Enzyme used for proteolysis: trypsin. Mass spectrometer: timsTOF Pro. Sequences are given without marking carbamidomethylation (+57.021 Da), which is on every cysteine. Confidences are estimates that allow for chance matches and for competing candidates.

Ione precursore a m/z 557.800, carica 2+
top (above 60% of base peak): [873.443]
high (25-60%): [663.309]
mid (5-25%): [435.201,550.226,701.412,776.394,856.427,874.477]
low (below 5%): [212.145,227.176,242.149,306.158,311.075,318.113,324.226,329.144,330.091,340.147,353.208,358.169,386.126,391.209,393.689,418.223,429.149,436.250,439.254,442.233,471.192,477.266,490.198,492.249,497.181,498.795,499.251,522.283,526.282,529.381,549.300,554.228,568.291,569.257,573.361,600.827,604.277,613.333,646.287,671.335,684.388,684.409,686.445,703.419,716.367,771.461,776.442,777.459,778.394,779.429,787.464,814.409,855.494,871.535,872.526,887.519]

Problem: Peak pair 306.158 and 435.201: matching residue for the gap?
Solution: Delta = 129.043; match: glutamate (E) (residue mass 129.043).

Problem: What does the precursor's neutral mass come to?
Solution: 1113.585 Da, obtained as 2 × (m/z − 1.00728).

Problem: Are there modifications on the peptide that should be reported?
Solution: No, nothing to report.

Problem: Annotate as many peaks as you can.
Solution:
m/z 227.176: internal LL
m/z 242.149: b2
m/z 306.158: y2
m/z 324.226: internal PLL
m/z 435.201: y3
m/z 439.254: internal PLLD
m/z 492.249: y8-H2O++
m/z 550.226: y4
m/z 568.291: internal PLLDE
m/z 646.287: y5-NH3
m/z 663.309: y5
m/z 776.394: y6
m/z 856.427: y7-NH3
m/z 873.443: y7

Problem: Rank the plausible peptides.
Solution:
1) LQPLLDEMR - 0.99

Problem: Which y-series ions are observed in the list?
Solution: y2, y3, y4, y5, y6 and y7.

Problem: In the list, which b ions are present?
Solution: b2.